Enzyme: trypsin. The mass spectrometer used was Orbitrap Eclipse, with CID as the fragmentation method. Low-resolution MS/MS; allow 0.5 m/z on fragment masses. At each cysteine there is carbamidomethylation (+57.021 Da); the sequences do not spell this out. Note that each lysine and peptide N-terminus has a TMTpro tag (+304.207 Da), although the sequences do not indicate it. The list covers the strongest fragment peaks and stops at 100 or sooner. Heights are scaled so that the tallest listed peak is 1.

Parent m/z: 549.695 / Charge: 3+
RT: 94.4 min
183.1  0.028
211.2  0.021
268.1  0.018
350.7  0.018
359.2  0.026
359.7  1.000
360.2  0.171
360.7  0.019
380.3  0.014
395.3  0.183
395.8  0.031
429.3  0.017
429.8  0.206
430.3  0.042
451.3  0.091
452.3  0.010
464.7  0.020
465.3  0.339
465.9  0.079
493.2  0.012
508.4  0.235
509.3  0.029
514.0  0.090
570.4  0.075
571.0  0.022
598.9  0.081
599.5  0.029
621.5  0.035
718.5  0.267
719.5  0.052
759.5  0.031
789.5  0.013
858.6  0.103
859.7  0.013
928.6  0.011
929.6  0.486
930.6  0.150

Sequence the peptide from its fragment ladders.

The precursor appears at m/z 549.695 with charge 3+; its neutral mass is 1646.063 Da.

Take water plus a proton (19.018) as the start and read the y series from the C-terminus:
y1 451.3: +432.3 = K(+304.21)
y2 508.4: +57.1 = G
y3 621.5: +113.1 = L/I
y4 718.5: +97.0 = P
y5 789.5: +71.0 = A
From: last y ion; to: whole peptide (MH+); difference: 857.6 = an unread stretch

b ladder, read from the N-terminal end, beginning with a proton (1.007):
b(n) 759.5: +758.5 = an unread stretch
b(n) 858.6: +99.1 = V
b(n) 929.6: +71.0 = A

Combined: <gap 758.5>VAPLGK. These steps give only the mass of each gap. Any L could be I.

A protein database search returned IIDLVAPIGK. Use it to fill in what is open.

(+304.21)-IIDL weighs 758.486, for the gap of 758.5.
The peptide's calculated mass is 1646.063 Da.

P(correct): 99%
Fragment ions: 359.7 (y4^2) | 395.3 (y5^2) | 429.8 (b5^2) | 451.3 (y1) | 452.3 (y1 iso1) | 465.3 (b6^2) | 508.4 (y2) | 509.3 (y2 iso1) | 514.0 (b7^2) | 570.4 (b8^2) | 598.9 (b9^2) | 621.5 (y3) | 718.5 (y4) | 719.5 (y4 iso1) | 759.5 (b4) | 789.5 (y5) | 858.6 (b5) | 859.7 (b5 iso1) | 929.6 (b6) | 930.6 (b6 iso1)